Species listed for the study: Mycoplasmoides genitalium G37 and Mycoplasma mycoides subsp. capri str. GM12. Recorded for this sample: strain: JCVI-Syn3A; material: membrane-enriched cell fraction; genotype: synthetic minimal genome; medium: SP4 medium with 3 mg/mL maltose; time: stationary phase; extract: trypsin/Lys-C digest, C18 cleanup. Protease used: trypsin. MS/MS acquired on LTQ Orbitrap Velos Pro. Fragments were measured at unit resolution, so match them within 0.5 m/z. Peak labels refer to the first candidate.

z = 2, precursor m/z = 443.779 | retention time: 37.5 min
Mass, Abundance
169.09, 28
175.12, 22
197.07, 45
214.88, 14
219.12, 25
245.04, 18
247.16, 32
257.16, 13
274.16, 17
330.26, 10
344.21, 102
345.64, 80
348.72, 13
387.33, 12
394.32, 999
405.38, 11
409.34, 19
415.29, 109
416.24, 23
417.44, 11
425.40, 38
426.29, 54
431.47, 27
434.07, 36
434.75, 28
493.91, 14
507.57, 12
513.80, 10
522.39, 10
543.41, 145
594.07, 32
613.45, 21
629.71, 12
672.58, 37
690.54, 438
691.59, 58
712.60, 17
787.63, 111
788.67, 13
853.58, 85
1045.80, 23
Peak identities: 175.12 is y1, 387.33 is y3, 543.41 is y5, 690.54 is y6, 345.64 is y6++, 787.63 is y7, 394.32 is y7++, 197.07 is b2, 344.21 is b3, 613.45 is b6, 425.40 is b4-H2O, 169.09 is a2, 415.29 is a4, 434.75 is prec-H2O++, 691.59 is y6 M+1, 788.67 is y7 M+1
Assignment: VPFVGLVR
Certainty: almost certain
Modified residues: none | Molecular formula: C43H71N11O9 | Share of listed intensity explained: 80% | Bonds covered: 6 of 7 | Neutral mass: 885.543 Da | Termini: one end was not made by the enzyme | Order taken from the database: V4-G5